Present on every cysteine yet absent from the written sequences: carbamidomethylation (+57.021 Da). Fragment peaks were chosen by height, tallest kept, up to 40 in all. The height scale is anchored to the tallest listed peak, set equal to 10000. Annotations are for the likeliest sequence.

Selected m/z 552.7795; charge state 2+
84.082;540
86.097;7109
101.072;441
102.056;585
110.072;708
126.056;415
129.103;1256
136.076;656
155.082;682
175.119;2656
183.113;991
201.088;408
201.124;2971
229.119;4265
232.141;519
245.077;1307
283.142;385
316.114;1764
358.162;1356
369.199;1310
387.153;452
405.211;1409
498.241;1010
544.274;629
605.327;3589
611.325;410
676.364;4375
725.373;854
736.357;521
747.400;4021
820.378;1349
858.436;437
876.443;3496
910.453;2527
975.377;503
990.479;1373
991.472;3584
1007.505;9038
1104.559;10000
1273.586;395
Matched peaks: {"y(1) +R": 175.119, "y(2) +G": 232.141, "y(3) +H": 369.199, "y(4) +E": 498.241, "y(5) +I": 611.325, "y(6) +N": 725.373, "y(8) +GQ": 910.453, "y(9) +P": 1007.505, "b(7)": 736.357, "y(9)-NH3": 990.479, "p-NH3^2": 544.274, "p": 1104.559, "internal PGQ": 283.142, "immonium L/I": 86.097, "immonium Q": 101.072, "immonium E": 102.056, "immonium H": 110.072}
Candidates, best first:
- PPGQNIEHGR - 0.99
Elemental formula: C46H73N17O15 | Intensity explained: 50% | Backbone bonds with an ion: 8 of 9 | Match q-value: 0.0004 | Measured neutral mass: 1103.544 Da | Specificity: one end was not made by the enzyme | Residues whose order the peaks leave open: G3-Q4

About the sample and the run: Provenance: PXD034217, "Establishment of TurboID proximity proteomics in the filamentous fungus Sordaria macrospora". Sample species: Sordaria macrospora. Sample details: material: mycelium; medium: Sordaria Westergaard's medium with 50 nM biotin and 40 mg/L arginine; time: 4 days growth; treatment: biotin boost 10 µM, 30 min; extract: biotin affinity purification (Strep-Tactin). Proteolytic enzyme: trypsin. Instrument = Q Exactive HF. Multiply charged fragments may be listed at their singly charged m/z, since the data were charge-deconvoluted.